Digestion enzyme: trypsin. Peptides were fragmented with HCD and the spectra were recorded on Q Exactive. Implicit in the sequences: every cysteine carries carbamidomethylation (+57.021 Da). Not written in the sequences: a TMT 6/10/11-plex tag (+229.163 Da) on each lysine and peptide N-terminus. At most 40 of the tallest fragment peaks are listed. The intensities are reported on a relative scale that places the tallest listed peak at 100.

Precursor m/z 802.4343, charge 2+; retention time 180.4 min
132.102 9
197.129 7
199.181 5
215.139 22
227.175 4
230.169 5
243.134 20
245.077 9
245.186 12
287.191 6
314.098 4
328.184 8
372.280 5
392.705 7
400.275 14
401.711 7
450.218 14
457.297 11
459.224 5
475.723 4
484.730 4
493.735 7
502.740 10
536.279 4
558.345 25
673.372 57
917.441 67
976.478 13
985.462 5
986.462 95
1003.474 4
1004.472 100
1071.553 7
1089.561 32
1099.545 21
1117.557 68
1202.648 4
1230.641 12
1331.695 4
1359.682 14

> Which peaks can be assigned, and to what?
132.102 → y(1)
245.186 → y(2)
287.191 → b(1)
400.275 → b(2)
457.297 → b(3)
558.345 → b(4)
673.372 → b(5)
917.441 → b(7)
1004.472 → b(8)
1117.557 → b(9)
1230.641 → b(10)
1359.682 → b(11)
227.175 → y(2)-18
986.462 → b(8)-18
1099.545 → b(9)-18
372.280 → a(2)
976.478 → a(8)
1089.561 → a(9)
1202.648 → a(10)
1331.695 → a(11)
215.139 → internal IE-28
243.134 → internal IE
245.077 → internal DE
230.169 → cleaved tag

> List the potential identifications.
#1 GLGTDEDSLIEII: high

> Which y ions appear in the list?
y1 and y2.

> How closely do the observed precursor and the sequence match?
A theoretical m/z of 802.4350 puts the error at -0.9 ppm.

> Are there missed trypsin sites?
No missed cleavages.

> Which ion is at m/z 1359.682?
It is b(11) at m/z 1359.682: the first 11 residues (GLGTDEDSLIE), charge 1+.